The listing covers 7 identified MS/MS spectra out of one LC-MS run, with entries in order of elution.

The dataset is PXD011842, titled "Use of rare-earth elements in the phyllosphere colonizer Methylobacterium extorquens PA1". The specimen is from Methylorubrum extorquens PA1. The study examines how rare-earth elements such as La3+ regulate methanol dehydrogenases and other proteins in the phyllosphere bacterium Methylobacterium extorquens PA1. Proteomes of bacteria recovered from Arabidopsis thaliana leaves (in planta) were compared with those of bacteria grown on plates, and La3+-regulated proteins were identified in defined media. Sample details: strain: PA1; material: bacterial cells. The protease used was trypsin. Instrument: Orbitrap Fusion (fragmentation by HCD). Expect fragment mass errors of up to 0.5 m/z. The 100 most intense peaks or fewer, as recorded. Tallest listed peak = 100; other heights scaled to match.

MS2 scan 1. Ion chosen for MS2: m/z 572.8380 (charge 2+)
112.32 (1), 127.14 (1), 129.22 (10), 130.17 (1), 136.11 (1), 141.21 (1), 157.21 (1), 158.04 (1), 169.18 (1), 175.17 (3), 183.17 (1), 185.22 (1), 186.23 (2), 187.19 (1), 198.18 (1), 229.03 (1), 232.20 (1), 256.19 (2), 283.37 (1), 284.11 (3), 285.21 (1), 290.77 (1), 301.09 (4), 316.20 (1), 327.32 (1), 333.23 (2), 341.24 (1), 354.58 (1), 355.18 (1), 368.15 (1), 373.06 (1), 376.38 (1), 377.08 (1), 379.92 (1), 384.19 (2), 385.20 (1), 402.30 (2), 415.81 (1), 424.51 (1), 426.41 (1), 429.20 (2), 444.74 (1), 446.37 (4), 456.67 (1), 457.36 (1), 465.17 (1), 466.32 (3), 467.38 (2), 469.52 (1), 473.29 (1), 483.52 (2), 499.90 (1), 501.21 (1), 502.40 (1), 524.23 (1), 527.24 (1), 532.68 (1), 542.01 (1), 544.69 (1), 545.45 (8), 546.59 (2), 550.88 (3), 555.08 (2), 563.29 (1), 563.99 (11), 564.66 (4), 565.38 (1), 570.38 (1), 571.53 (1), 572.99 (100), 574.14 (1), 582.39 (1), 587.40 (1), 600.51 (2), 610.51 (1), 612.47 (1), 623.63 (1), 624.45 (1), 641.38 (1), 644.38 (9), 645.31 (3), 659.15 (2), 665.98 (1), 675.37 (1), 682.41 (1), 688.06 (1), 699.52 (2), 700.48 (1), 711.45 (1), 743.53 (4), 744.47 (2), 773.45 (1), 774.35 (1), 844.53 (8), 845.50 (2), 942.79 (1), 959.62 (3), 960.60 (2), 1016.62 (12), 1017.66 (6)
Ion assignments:
175.17	y(1)
232.20	y(2)
333.23	y(3)
446.37	y(4)
545.45	y(5)
644.38	y(6)
743.53	y(7)
844.53	y(8)
959.62	y(9)
1016.62	y(10)
186.23	b(2)
301.09	b(3)
402.30	b(4)
501.21	b(5)
600.51	b(6)
699.52	b(7)
157.21	y(1)-H2O
316.20	y(3)-NH3
429.20	y(4)-NH3
169.18	b(2)-NH3
284.11	b(3)-NH3
384.19	b(4)-H2O
582.39	b(6)-H2O
682.41	b(7)-NH3
563.99	prec-H2O++
546.59	y(5) isotope
645.31	y(6) isotope
700.48	b(7) isotope
744.47	y(7) isotope
845.50	y(8) isotope
960.60	y(9) isotope
1017.66	y(10) isotope
Candidates:
* KGDTVVVLTGR, 99%
Mods: none
Elemental formula: C49H89N15O16
Share of listed intensity explained: 38%
Cleavages seen: 10 of 10
Order taken from the database: none

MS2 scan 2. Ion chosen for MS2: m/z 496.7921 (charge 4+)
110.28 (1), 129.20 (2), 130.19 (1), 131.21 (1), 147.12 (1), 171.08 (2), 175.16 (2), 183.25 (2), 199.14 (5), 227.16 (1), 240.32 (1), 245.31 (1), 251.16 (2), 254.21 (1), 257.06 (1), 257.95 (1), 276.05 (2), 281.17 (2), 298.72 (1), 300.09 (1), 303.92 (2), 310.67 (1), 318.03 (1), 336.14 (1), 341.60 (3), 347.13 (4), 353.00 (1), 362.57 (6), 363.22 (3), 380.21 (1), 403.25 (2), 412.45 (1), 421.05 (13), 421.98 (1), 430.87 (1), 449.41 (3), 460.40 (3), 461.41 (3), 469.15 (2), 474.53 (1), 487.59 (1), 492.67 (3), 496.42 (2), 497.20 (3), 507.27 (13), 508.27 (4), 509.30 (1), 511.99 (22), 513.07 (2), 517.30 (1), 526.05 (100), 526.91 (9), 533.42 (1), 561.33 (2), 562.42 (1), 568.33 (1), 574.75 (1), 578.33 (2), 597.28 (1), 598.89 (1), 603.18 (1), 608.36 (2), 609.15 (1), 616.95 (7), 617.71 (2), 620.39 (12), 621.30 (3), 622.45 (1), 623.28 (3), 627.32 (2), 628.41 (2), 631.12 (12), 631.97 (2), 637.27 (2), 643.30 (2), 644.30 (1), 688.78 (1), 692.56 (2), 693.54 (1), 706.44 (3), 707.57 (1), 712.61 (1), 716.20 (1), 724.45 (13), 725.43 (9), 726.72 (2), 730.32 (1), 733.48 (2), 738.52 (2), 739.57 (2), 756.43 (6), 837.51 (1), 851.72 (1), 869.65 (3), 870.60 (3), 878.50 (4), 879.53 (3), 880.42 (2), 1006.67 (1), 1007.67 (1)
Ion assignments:
724.45	y(6)
526.05	b(10)++
631.12	b(12)++
706.44	y(6)-H2O
421.05	b(8)++ or b(12)+++
707.57	y(6)-H2O isotope
Candidates:
* RTGAQIRGPIPLPTHIEK, 99%
Mods: none
Elemental formula: C88H150N28O24
Share of listed intensity explained: 37%
Cleavages seen: 2 of 17
Order taken from the database: R1-I10, P11-L12, P13-K18

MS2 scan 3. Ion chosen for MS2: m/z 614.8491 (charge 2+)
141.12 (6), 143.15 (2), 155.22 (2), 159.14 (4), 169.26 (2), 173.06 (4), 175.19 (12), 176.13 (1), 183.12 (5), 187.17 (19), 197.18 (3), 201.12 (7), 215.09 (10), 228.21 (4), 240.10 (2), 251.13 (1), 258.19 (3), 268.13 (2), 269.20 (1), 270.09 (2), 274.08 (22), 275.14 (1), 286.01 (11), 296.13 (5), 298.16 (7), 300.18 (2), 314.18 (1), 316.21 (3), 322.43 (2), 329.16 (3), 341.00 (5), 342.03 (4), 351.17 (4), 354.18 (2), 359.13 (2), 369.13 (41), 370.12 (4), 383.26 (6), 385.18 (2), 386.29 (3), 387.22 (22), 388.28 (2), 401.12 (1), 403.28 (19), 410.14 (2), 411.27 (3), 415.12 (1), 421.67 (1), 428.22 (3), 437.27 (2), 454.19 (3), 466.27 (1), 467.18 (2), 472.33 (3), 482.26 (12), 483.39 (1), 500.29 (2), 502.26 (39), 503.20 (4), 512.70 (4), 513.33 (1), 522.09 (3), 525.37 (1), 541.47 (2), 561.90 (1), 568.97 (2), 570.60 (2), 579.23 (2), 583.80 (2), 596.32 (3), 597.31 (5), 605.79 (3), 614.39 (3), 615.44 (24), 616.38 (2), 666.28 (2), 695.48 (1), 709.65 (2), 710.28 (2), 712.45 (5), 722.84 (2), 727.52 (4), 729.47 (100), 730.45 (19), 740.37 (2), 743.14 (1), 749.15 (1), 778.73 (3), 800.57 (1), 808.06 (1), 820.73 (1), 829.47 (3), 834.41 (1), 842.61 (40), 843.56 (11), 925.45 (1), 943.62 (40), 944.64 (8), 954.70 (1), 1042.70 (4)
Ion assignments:
175.19	y(1)
274.08	y(2)
403.28	y(3)
502.26	y(4)
729.47	y(6)
842.61	y(7)
943.62	y(8)
1042.70	y(9)
187.17	b(2)
286.01	b(3)
387.22	b(4)
500.29	b(5)
727.52	b(7)
385.18	y(3)-H2O
386.29	y(3)-NH3
712.45	y(6)-NH3
369.13	b(4)-H2O
482.26	b(5)-H2O
596.32	b(6)-H2O
597.31	b(6)-NH3
159.14	a(2)
258.19	a(3)
370.12	b(4)-H2O isotope
388.28	b(4) isotope
483.39	b(5)-H2O isotope
503.20	y(4) isotope
730.45	y(6) isotope
843.56	y(7) isotope
944.64	y(8) isotope
Candidates:
* ADVTINIVEVR, 99%
Mods: none
Elemental formula: C53H93N15O18
Share of listed intensity explained: 69%
Cleavages seen: 8 of 10
Order taken from the database: A1-D2, N6-I7

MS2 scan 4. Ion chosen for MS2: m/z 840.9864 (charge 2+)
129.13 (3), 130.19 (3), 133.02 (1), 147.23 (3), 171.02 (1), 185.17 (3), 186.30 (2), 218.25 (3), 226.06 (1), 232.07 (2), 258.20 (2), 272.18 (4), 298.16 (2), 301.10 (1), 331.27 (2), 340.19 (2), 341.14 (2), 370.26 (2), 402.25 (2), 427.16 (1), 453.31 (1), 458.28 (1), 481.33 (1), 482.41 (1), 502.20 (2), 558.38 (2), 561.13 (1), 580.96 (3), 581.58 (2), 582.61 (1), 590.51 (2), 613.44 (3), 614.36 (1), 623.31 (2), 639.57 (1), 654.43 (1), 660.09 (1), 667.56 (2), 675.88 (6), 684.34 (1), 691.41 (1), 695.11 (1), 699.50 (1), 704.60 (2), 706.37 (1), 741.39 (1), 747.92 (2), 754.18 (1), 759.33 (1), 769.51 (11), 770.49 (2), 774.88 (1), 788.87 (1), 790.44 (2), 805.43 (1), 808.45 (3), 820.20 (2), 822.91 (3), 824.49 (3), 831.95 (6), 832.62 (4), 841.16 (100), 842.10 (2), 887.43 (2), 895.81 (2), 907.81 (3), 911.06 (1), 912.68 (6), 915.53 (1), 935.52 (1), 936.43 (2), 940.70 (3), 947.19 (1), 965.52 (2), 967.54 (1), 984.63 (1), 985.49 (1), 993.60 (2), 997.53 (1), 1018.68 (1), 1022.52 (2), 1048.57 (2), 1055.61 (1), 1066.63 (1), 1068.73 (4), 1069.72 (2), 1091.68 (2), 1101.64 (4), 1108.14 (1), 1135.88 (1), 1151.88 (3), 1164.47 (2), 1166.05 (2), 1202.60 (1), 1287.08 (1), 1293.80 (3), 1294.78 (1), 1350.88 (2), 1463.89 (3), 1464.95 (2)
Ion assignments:
147.23	y(1)
218.25	y(2)
331.27	y(3)
912.68	y(9)
1068.73	y(11)
613.44	b(5)
769.51	b(7)
1066.63	b(10)
1293.80	b(12)
1350.88	b(13)
675.88	b(13)++
1463.89	b(14)
699.50	y(7)-NH3
481.33	b(4)-NH3
1048.57	b(10)-H2O
831.95	prec-H2O++
614.36	b(5) isotope
770.49	b(7) isotope
1069.72	y(11) isotope
1294.78	b(12) isotope
1464.95	b(14) isotope
Candidates:
* RVEIDGVPVTINGIAK, 99%
Mods: none
Elemental formula: C74H129N21O23
Share of listed intensity explained: 21%
Cleavages seen: 7 of 15
Order taken from the database: R1-D5, G6-V7, P8-T10, I11-N12

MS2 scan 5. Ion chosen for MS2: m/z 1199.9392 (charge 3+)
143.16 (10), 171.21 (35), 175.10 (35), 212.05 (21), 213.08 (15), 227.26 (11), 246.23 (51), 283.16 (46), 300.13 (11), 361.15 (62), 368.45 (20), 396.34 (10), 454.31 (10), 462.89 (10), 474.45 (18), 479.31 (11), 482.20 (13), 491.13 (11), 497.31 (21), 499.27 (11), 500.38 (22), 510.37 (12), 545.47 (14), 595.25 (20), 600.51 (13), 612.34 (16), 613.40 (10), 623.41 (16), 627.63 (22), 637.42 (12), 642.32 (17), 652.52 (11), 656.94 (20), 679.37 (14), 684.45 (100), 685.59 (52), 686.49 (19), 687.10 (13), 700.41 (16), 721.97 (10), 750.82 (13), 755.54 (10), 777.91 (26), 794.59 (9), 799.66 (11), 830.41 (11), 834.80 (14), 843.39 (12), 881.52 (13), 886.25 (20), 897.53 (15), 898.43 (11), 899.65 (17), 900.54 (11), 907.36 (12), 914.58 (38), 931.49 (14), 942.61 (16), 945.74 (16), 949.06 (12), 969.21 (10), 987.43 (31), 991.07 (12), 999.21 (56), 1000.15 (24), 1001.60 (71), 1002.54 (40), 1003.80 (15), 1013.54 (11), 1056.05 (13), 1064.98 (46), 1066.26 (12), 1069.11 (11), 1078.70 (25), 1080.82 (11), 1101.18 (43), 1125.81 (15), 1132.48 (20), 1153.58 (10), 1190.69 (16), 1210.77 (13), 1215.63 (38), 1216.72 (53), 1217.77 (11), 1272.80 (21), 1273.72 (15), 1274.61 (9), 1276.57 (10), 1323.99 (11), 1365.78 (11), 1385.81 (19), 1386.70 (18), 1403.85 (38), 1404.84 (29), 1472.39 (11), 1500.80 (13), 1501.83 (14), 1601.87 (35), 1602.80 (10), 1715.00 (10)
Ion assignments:
175.10	y(1)
246.23	y(2)
361.15	y(3)
474.45	y(4)
684.45	y(6)
799.66	y(7)
914.58	y(8)
1001.60	y(9)
1215.63	y(11)
1385.81	y(13)
1500.80	y(14)
1715.00	y(16)
1064.98	y(20)++
1210.77	b(12)
907.36	b(17)++
942.61	b(18)++
171.21	a(2)
999.21	y(19)++ or b(19)++
1601.87	y(15) or b(15)
685.59	y(6) isotope
1002.54	y(9) isotope
1386.70	y(13) isotope
1501.83	y(14) isotope
Candidates:
* VVPDSAEAEKALLFMPNALTDGIDVSDDPLIDAR, 98%
Mods: none
Elemental formula: C157H253N39O55S
Share of listed intensity explained: 39%
Cleavages seen: 15 of 33
Order taken from the database: V1-L12, L13-F14, M15-N17, L19-T20, G22-I23, D24-V25, P29-L30

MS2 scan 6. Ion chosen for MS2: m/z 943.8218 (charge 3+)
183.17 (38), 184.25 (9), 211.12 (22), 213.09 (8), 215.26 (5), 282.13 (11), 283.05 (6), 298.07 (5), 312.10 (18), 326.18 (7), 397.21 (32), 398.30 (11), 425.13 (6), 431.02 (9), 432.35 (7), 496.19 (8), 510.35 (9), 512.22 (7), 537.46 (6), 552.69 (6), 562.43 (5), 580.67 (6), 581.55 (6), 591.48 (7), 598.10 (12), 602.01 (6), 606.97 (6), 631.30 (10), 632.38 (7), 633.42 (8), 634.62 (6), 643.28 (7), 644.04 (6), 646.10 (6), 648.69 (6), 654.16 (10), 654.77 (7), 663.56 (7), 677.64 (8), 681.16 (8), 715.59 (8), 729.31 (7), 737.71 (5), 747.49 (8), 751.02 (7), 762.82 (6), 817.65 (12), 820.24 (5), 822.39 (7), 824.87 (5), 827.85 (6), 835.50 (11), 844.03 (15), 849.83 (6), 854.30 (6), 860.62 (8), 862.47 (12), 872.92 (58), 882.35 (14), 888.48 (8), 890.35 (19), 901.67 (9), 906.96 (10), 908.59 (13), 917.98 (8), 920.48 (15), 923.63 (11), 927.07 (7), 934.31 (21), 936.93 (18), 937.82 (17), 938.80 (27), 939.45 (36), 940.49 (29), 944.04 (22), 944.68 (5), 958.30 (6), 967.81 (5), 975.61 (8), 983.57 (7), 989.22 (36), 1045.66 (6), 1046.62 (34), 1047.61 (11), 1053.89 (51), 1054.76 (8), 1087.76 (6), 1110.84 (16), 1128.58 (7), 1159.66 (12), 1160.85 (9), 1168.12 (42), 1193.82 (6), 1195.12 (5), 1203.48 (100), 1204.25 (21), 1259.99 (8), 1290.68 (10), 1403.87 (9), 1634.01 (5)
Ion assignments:
432.35	y(3)
747.49	y(6)
860.62	y(7)
431.02	y(7)++
975.61	y(8)
1046.62	y(9)
1159.66	y(10)
1290.68	y(11)
1403.87	y(12)
1634.01	y(14)
817.65	y(14)++
882.35	y(15)++
938.80	y(16)++
989.22	y(17)++
1053.89	y(18)++
1203.48	y(21)++
1259.99	y(22)++
215.26	b(2)
312.10	b(3)
425.13	b(4)
496.19	b(5)
729.31	y(6)-H2O
835.50	b(8)-H2O
397.21	a(4)
872.92	y(23)+++ or y(15)-H2O++
1047.61	y(9) isotope
1160.85	y(10) isotope
Candidates:
* VDPIADIETIETELMLADLDSLEKR, 99%
Mods: none
Elemental formula: C122H205N29O45S
Share of listed intensity explained: 41%
Cleavages seen: 17 of 24
Order taken from the database: V1-D2, D6-I7, T12-E13, D20-L22, E23-R25

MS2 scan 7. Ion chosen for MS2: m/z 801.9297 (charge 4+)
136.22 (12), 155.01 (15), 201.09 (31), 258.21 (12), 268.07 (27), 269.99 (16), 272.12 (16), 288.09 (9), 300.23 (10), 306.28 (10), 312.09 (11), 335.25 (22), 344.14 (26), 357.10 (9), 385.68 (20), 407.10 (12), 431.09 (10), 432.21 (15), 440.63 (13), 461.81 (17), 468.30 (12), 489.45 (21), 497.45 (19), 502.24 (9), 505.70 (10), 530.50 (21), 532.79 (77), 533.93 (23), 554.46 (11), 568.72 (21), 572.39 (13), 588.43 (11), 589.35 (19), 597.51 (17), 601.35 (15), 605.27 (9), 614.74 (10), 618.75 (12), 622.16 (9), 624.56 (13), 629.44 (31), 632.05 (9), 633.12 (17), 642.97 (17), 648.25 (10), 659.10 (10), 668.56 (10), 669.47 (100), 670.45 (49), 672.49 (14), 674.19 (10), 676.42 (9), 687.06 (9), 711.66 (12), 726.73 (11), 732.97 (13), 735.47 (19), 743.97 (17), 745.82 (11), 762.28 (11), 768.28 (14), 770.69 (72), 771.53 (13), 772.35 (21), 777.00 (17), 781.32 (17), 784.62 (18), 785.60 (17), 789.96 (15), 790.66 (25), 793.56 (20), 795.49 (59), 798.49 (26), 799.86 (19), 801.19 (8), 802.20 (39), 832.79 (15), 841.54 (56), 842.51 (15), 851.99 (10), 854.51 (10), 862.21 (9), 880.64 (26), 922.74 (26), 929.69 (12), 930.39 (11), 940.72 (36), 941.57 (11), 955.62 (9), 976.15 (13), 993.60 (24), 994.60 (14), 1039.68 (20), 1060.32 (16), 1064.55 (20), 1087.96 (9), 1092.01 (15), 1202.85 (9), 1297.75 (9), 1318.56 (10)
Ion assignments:
288.09	y(2)
572.39	y(5)
669.47	y(6)
770.69	y(7)
841.54	y(8)
940.72	y(9)
1039.68	y(10)
1202.85	y(11)
605.27	b(6)
676.42	b(7)
880.64	b(9)
993.60	b(10)
1064.55	b(11)
532.79	b(11)++
554.46	y(5)-H2O
795.49	a(8)
136.22	immonium Y
670.45	y(6) isotope
771.53	y(7) isotope
842.51	y(8) isotope
941.57	y(9) isotope
994.60	b(10) isotope
Candidates:
* SPATFTAFGLAAEAESLAPGLYVVATPIGNLR, 98%
Mods: none
Elemental formula: C147H230N36O44
Share of listed intensity explained: 36%
Cleavages seen: 13 of 31
Order taken from the database: S1-T6, F8-G9, A12-L21, I28-N30, L31-R32